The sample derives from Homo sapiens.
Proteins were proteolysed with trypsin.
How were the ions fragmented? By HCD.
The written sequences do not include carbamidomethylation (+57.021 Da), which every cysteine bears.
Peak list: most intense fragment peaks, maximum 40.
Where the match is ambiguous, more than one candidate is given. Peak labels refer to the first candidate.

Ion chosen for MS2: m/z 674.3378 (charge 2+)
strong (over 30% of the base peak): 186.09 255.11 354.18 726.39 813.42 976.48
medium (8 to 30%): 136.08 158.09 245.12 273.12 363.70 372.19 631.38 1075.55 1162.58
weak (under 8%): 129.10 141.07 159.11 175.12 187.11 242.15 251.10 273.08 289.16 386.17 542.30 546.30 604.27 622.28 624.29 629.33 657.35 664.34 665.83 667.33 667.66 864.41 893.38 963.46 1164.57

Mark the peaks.
| m/z | ion |
|---|---|
| 175.12 | y1 +R |
| 289.16 | y2 +N |
| 542.30 | y5 +GPV |
| 629.33 | y6 +S |
| 726.39 | y7 +P |
| 363.70 | y7++ |
| 813.42 | y8 +S |
| 976.48 | y9 +Y |
| 1075.55 | y10 +V |
| 1162.58 | y11 +S |
| 186.09 | b2 +NA |
| 273.12 | b3 +S |
| 372.19 | b4 +V |
| 622.28 | b6 +YS |
| 255.11 | b3-H2O |
| 354.18 | b4-H2O |
| 604.27 | b6-H2O |
| 158.09 | a2 |
| 245.12 | a3 |
| 159.11 | internal SV-CO |
| 187.11 | internal SV |
| 251.10 | internal YS |
| 136.08 | imm Y |

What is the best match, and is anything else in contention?
* NASVYSPSGPVNR: confident

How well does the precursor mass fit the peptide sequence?
The m/z should be 674.3362 in theory, so the error is +2.4 ppm.

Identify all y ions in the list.
y1, y2, y5, y6, y7, y8, y9, y10 and y11.

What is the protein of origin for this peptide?
E3 ubiquitin-protein ligase Topors (TOPORS, Q9NS56), residues 189 to 201.

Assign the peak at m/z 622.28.
m/z 622.28 is identified as b6, representing the first 6 residues (NASVYS), charge 1+.